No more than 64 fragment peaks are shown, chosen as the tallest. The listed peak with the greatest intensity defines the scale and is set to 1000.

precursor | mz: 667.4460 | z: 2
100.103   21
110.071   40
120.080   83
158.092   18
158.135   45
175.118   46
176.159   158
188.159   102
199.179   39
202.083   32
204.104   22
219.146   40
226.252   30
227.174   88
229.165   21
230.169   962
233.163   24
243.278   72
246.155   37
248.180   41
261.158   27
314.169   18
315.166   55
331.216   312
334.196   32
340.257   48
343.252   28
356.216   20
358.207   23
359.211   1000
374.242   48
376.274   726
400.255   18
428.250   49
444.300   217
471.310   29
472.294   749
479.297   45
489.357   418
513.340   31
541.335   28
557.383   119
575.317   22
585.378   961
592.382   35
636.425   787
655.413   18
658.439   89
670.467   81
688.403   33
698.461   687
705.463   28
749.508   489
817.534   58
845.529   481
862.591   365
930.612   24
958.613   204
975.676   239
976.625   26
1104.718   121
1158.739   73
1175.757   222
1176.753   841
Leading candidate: [TMT6plex]-EILIFIK[TMT6plex]
Probability: 99%
Mods: a TMT 6/10/11-plex tag on the N-terminus and a TMT 6/10/11-plex tag on K7; Molecular formula: C60[13C]8H114N10[15N]2O14; Intensity explained: 79%; Cleavages seen: 6 of 6; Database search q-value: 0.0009; Protein's organism: Nematostella vectensis; Observed mass: 1332.877 Da; Residues whose order the peaks leave open: none
What each peak is:
imm. F 120.080
internal-IL-CO 199.179
internal-IL 227.174
intact tag 230.169
internal-IF-CO 233.163
internal-IF 261.158
a1 331.216
internal-ILI 340.257
b1 359.211
internal-LIF 374.242
y1 376.274
a2 444.300
b2 472.294
y2 489.357
a3 557.383
b3 585.378
y3 636.425
p-H2O²⁺ 658.439
a4 670.467
b4 698.461
y4 749.508
a5 817.534
b5 845.529
y5 862.591
a6 930.612
b6 958.613
y6 975.676

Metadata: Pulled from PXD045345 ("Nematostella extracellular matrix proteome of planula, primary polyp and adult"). Organism(s): Nematostella vectensis. Recorded for this sample: material: decellularized mesoglea (extracellular matrix). Protein digestion was performed with trypsin. Instrument used: Q Exactive.